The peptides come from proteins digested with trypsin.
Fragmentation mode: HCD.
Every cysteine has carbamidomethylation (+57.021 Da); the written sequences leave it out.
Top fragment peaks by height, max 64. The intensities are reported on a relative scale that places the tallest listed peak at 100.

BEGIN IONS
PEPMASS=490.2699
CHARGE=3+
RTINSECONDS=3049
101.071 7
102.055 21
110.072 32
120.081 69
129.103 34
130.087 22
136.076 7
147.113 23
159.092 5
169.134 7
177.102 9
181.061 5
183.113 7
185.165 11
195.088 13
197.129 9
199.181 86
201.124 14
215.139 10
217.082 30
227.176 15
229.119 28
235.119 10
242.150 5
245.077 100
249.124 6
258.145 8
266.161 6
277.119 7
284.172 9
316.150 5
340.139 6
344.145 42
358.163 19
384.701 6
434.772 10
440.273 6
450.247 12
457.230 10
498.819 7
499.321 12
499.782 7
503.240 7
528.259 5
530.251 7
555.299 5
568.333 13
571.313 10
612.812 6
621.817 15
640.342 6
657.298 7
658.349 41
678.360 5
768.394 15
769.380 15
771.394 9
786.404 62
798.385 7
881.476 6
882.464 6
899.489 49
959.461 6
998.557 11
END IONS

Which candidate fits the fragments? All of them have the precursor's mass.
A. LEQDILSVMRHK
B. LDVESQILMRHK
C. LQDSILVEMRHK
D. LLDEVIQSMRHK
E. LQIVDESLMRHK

D, namely LLDEVIQSMRHK. b and y ions that find a matching peak: 5 for A, 7 for B, 6 for C, 13 for D and 6 for E.

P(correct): 99%
Explained peaks: 147.113 y1, 284.172 y2, 440.273 y3, 571.313 y4, 658.349 y5, 786.404 y6, 899.489 y7, 450.247 y7^2+, 998.557 y8, 499.782 y8^2+, 621.817 y10^2+, 678.360 y11^2+, 227.176 b2, 129.103 y1-H2O, 130.087 y1-NH3, 266.161 y2-H2O, 768.394 y6-H2O, 769.380 y6-NH3, 384.701 y6-H2O^2+, 882.464 y7-NH3, 555.299 y9-H2O^2+, 612.812 y10-H2O^2+, 199.181 a2, 201.124 LD-CO internal, 217.082 DE-CO internal, 229.119 LD internal, 242.150 IQ internal, 245.077 DE internal, 344.145 DEV internal, 358.163 LDE internal, 457.230 LDEV internal, 503.240 QSMR internal, 101.071 imm Q, 102.055 imm E, 110.072 imm H